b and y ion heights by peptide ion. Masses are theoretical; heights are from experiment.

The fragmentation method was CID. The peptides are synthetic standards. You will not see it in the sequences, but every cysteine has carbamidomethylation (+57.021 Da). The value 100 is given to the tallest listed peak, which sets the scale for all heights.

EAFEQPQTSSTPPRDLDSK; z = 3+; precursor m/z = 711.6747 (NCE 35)
mz 234.145 ab 2 annotation y2+
mz 348.155 ab 1 annotation b3+
mz 464.248 ab 9 annotation y8++
mz 477.198 ab 2 annotation b4+
mz 514.772 ab 2 annotation y9++
mz 558.288 ab 3 annotation y10++
mz 601.804 ab 5 annotation y11++
mz 605.257 ab 4 annotation b5+
mz 702.309 ab 12 annotation b6+
mz 764.884 ab 100 annotation y14++
mz 828.913 ab 29 annotation y15++
mz 830.437 ab 3 annotation y7+
mz 893.434 ab 18 annotation y16++
mz 950.440 ab 6 annotation b17++
mz 966.969 ab 9 annotation y17++

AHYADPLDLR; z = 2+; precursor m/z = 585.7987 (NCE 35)
mz 175.119 ab 2 annotation y1+
mz 209.103 ab 31 annotation b2+
mz 288.203 ab 56 annotation y2+
mz 372.167 ab 36 annotation b3+
mz 400.219 ab 4 annotation y7++
mz 403.230 ab 3 annotation y3+
mz 443.204 ab 9 annotation b4+
mz 550.280 ab 18 annotation y9++
mz 558.231 ab 51 annotation b5+
mz 613.367 ab 84 annotation y5+
mz 728.394 ab 19 annotation y6+
mz 768.367 ab 2 annotation b7+
mz 799.431 ab 46 annotation y7+
mz 883.394 ab 55 annotation b8+
mz 962.494 ab 100 annotation y8+
mz 996.479 ab 2 annotation b9+

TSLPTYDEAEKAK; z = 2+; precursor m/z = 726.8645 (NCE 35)
mz 346.245 ab 2 annotation y3+
mz 477.232 ab 4 annotation y8++
mz 527.756 ab 2 annotation y9++
mz 546.325 ab 2 annotation y5+
mz 576.283 ab 100 annotation y10++
mz 632.825 ab 21 annotation y11++
mz 663.335 ab 2 annotation b6+
mz 675.367 ab 6 annotation y6+
mz 676.341 ab 5 annotation y12++
mz 778.362 ab 2 annotation b7+
mz 790.394 ab 7 annotation y7+
mz 953.457 ab 7 annotation y8+
mz 1054.505 ab 5 annotation y9+
mz 1151.558 ab 40 annotation y10+
mz 1306.616 ab 2 annotation b12+

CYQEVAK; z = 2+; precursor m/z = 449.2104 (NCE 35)
mz 147.113 ab 15 annotation y1+
mz 218.150 ab 30 annotation y2+
mz 287.663 ab 2 annotation y5++
mz 317.218 ab 24 annotation y3+
mz 324.101 ab 20 annotation b2+
mz 369.195 ab 3 annotation y6++
mz 452.160 ab 3 annotation b3+
mz 574.320 ab 100 annotation y5+
mz 581.202 ab 13 annotation b4+
mz 680.271 ab 10 annotation b5+
mz 737.383 ab 12 annotation y6+
mz 751.308 ab 15 annotation b6+

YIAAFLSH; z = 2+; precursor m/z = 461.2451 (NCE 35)
mz 243.109 ab 2 annotation y2+
mz 277.155 ab 36 annotation b2+
mz 348.192 ab 8 annotation b3+
mz 356.193 ab 4 annotation y3+
mz 379.713 ab 2 annotation y7++
mz 419.229 ab 5 annotation b4+
mz 503.261 ab 11 annotation y4+
mz 566.297 ab 2 annotation b5+
mz 574.298 ab 11 annotation y5+
mz 645.336 ab 100 annotation y6+
mz 679.381 ab 2 annotation b6+
mz 758.420 ab 1 annotation y7+

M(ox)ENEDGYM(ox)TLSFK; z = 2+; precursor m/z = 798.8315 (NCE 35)
mz 277.085 ab 20 annotation b2+
mz 294.181 ab 18 annotation y2+
mz 381.213 ab 100 annotation y3+
mz 391.128 ab 17 annotation b3+
mz 494.297 ab 25 annotation y4+
mz 520.171 ab 35 annotation b4+
mz 595.345 ab 53 annotation y5+
mz 603.771 ab 1 annotation y10++
mz 635.198 ab 47 annotation b5+
mz 660.792 ab 9 annotation y11++
mz 692.219 ab 7 annotation b6+
mz 742.380 ab 57 annotation y6+
mz 855.283 ab 12 annotation b7+
mz 905.444 ab 23 annotation y7+
mz 962.465 ab 100 annotation y8+
mz 1002.318 ab 15 annotation b8+
mz 1077.492 ab 96 annotation y9+
mz 1103.366 ab 8 annotation b9+
mz 1206.535 ab 55 annotation y10+
mz 1216.450 ab 50 annotation b10+
mz 1303.482 ab 22 annotation b11+
mz 1320.578 ab 92 annotation y11+
mz 1449.620 ab 8 annotation y12+
mz 1450.550 ab 12 annotation b12+

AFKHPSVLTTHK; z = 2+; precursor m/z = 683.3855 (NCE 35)
mz 284.172 ab 3 annotation y2+
mz 347.208 ab 4 annotation b3+
mz 385.219 ab 1 annotation y3+
mz 440.756 ab 3 annotation b8++
mz 441.756 ab 3 annotation y8++
mz 484.267 ab 12 annotation b4+
mz 486.267 ab 7 annotation y4+
mz 510.285 ab 24 annotation y9++
mz 541.803 ab 1 annotation b10++
mz 574.333 ab 15 annotation y10++
mz 581.319 ab 4 annotation b5+
mz 599.351 ab 7 annotation y5+
mz 610.333 ab 23 annotation b11++
mz 647.867 ab 8 annotation y11++
mz 668.352 ab 9 annotation b6+
mz 698.420 ab 3 annotation y6+
mz 767.420 ab 6 annotation b7+
mz 785.452 ab 6 annotation y7+
mz 880.504 ab 5 annotation b8+
mz 882.504 ab 100 annotation y8+
mz 981.552 ab 3 annotation b9+
mz 1019.563 ab 44 annotation y9+
mz 1082.599 ab 3 annotation b10+
mz 1219.658 ab 4 annotation b11+

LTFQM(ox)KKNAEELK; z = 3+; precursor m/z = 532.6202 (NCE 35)
mz 215.139 ab 9 annotation b2+
mz 260.197 ab 34 annotation y2+
mz 383.202 ab 1 annotation b6++
mz 389.239 ab 2 annotation y3+
mz 416.232 ab 3 annotation y7++
mz 447.249 ab 8 annotation b7++
mz 480.280 ab 3 annotation y8++
mz 490.266 ab 2 annotation b4+
mz 504.271 ab 5 annotation b8++
mz 518.282 ab 8 annotation y4+
mz 539.789 ab 1 annotation b9++
mz 553.797 ab 11 annotation y9++
mz 589.319 ab 6 annotation y5+
mz 604.311 ab 5 annotation b10++
mz 617.827 ab 8 annotation y10++
mz 637.301 ab 8 annotation b5+
mz 668.832 ab 52 annotation b11++
mz 691.361 ab 100 annotation y11++
mz 703.362 ab 14 annotation y6+
mz 725.374 ab 19 annotation b12++
mz 741.885 ab 73 annotation y12++
mz 765.396 ab 5 annotation b6+
mz 831.457 ab 3 annotation y7+

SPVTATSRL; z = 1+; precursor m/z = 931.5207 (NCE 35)
mz 284.160 ab 4 annotation b3+
mz 375.235 ab 5 annotation y3+
mz 385.208 ab 9 annotation b4+
mz 456.245 ab 8 annotation b5+
mz 476.283 ab 6 annotation y4+
mz 547.320 ab 9 annotation y5+
mz 557.293 ab 11 annotation b6+
mz 644.325 ab 2 annotation b7+
mz 648.367 ab 10 annotation y6+
mz 747.436 ab 11 annotation y7+
mz 800.426 ab 100 annotation b8+
mz 844.489 ab 8 annotation y8+

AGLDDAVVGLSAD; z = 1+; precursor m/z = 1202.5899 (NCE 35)
mz 357.177 ab 2 annotation b4+
mz 472.204 ab 4 annotation b5+
mz 543.241 ab 5 annotation b6+
mz 561.288 ab 24 annotation y6+
mz 642.309 ab 23 annotation b7+
mz 660.356 ab 6 annotation y7+
mz 731.393 ab 4 annotation y8+
mz 741.378 ab 52 annotation b8+
mz 798.399 ab 30 annotation b9+
mz 846.420 ab 2 annotation y9+
mz 911.483 ab 100 annotation b10+
mz 998.515 ab 42 annotation b11+
mz 1069.552 ab 36 annotation b12+
mz 1074.531 ab 2 annotation y11+

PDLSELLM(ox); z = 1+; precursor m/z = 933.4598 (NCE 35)
mz 279.137 ab 2 annotation y2+
mz 326.171 ab 13 annotation b3+
mz 392.221 ab 5 annotation y3+
mz 413.203 ab 6 annotation b4+
mz 521.264 ab 4 annotation y4+
mz 542.246 ab 26 annotation b5+
mz 608.296 ab 5 annotation y5+
mz 655.330 ab 87 annotation b6+
mz 721.380 ab 6 annotation y6+
mz 768.414 ab 100 annotation b7+